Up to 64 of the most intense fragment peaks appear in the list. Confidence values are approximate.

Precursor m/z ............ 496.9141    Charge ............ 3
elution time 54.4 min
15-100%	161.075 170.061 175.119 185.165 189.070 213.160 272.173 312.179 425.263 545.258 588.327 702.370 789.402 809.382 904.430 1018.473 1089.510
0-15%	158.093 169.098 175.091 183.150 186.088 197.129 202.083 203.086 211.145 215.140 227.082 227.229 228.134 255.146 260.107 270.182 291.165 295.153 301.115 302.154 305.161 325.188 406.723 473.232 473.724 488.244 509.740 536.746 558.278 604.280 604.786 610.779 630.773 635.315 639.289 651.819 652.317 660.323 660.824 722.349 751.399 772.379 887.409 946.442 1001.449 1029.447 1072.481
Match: APLNFHSSFSEPR
Estimated confidence: near certain, 99%
Modifications: none
Calculated monoisotopic mass: 1487.7157 Da
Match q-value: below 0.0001
Taxon: Danio rerio
Observed mass: 1487.720 Da
Assignments:
175.119: y1
272.173: y2
488.244: y4
635.315: y5
722.349: y6
809.382: y7
946.442: y8
473.724: y8(2+)
604.280: y10(2+)
660.824: y11(2+)
473.232: y12(3+)
169.098: b2
158.093: y1-NH3
255.146: y2-NH3
651.819: y11-H2O(2+)
325.188: PLN internal
604.786: y10(2+) 13C
652.317: y11-H2O(2+) 13C

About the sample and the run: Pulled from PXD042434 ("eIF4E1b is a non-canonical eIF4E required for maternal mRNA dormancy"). Sample from Danio rerio. Proteins were proteolysed with trypsin. The peptide ions were fragmented by HCD.